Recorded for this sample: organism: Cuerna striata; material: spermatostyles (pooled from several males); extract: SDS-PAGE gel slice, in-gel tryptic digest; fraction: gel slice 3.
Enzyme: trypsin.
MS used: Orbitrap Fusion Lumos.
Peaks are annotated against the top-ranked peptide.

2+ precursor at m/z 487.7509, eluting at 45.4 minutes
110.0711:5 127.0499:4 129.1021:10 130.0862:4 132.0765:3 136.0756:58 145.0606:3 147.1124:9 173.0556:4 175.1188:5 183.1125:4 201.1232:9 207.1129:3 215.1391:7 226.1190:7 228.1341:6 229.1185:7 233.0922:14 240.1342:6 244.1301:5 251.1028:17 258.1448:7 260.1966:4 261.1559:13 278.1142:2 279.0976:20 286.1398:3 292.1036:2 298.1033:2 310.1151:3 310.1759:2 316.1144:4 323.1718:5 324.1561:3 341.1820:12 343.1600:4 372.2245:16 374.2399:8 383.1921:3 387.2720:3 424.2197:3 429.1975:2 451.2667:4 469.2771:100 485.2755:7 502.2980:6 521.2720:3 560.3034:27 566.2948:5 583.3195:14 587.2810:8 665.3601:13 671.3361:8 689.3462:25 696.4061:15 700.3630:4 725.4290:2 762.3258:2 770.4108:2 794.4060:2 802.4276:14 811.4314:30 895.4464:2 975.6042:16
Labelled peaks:
147.1124: y1 +K
372.2245: y3 +PQ
469.2771: y4 +P
583.3195: y5 +N
696.4061: y6 +L
811.4314: y7 +D
279.0976: b2 +YD
129.1021: y1-H2O
130.0862: y1-NH3
258.1448: y2-NH3
451.2667: y4-H2O
566.2948: y5-NH3
794.4060: y7-NH3
251.1028: a2
201.1232: internal DL-CO
226.1190: internal PQ
228.1341: internal LN
229.1185: internal DL
323.1718: internal PPQ
343.1600: internal DLN
136.0756: immonium Y
Assignment: YDLNPPQK (prob. 99%)
Molecular formula: C44H67N11O14
Calculated monoisotopic mass: 973.4869 Da
Explained intensity: 56%
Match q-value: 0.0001
Neutral mass: 973.487 Da
Order not fixed by the main ion series: P6-Q7
Apparently also in the isolation window: GDLEADINK, charge 2, m/z 487.74; its peaks: b2 173.0556, y2 261.1559, b3 286.1398, y3 374.2399, y5 560.3034, y6 689.3462, y7 802.4276